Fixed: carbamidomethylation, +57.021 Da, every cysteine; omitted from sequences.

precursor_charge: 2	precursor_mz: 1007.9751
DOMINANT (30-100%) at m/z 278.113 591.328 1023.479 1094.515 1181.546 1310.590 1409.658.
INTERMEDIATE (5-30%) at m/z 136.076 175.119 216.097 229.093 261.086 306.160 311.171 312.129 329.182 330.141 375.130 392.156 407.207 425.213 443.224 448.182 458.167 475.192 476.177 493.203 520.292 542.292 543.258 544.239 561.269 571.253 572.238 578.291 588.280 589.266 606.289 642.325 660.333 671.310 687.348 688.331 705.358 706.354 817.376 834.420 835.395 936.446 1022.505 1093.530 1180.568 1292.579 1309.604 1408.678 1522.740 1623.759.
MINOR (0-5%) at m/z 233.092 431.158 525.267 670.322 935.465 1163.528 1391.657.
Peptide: YNNTLVESASTQ(deam)DALTMR
Conf.: confident, 99%
PTMs: deamidation on Q12
Elemental formula: C83H135N23O33S
Mass error: +2.1 ppm
Bond coverage: 16 of 17
From protein: Tumor necrosis factor receptor superfamily member 19 (TNFRSF19, Q9NS68)
Location: 378-395
Measured neutral mass: 2013.936 Da
Fragment matches:
136.076  Y immonium
175.119  y1
216.097  int(NT)
229.093  int(NN)
261.086  b2-NH3
278.113  b2
306.160  y2
311.171  int(NTL-H2O)
312.129  int(NNT-H2O)
329.182  int(NTL)
330.141  int(NNT)
375.130  b3-NH3
392.156  b3
407.207  y3
443.224  int(NNTL)
475.192  b4-H2O
476.177  b4-NH3
493.203  b4
520.292  y4
578.291  a5
588.280  b5-H2O
589.266  b5-NH3
591.328  y5
606.289  b5
687.348  b6-H2O
688.331  b6-NH3
705.358  b6
706.354  y6
817.376  b7-NH3
835.395  y7
936.446  y8
1023.479  y9
1094.515  y10
1163.528  b11-NH3
1181.546  y11
1310.590  y12
1391.657  y13-H2O
1409.658  y13
1522.740  y14

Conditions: The sample derives from Homo sapiens. The protein sample was treated with trypsin for digestion. The technique used to fragment the peptides was HCD.